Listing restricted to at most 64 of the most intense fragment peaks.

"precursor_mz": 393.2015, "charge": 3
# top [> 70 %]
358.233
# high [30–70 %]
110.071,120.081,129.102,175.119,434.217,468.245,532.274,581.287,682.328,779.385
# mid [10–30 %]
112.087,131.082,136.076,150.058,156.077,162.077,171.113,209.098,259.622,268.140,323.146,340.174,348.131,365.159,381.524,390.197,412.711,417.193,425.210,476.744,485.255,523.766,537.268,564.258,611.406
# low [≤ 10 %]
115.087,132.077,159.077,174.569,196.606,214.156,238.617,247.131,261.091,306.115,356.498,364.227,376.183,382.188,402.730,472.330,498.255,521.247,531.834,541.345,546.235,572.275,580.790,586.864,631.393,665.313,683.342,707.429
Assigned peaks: imm R-NH3 = 112.09, imm F = 120.08, y1 = 150.06, y3-NH3++ = 209.10, y2-NH3 = 261.09, b3-NH3 = 382.19, y6++ = 390.20, y3-NH3 = 417.19, y3 = 434.22, y7++ = 468.25, y8-NH3++ = 523.77, y8++ = 532.27, y4-NH3 = 564.26, y4 = 581.29, y5-NH3 = 665.31, y5 = 682.33, y6 = 779.39
Potential peptides:
1. NQRPTFRQM, confident
Modified residues: none
Calculated mass: 1176.5822 Da
Explained intensity: 41%
Cleavages seen: 7 of 8
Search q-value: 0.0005
Order not shown by the fragments: R7-Q8

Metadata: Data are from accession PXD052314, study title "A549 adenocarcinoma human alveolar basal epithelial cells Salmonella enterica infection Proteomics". Species listed for the study: Escherichia coli and Homo sapiens. Sample details: strain: A549; material: cells. Protease treatment was omitted before the peptides were measured. Instrument used: Orbitrap Exploris 480. Fragmentation used: HCD.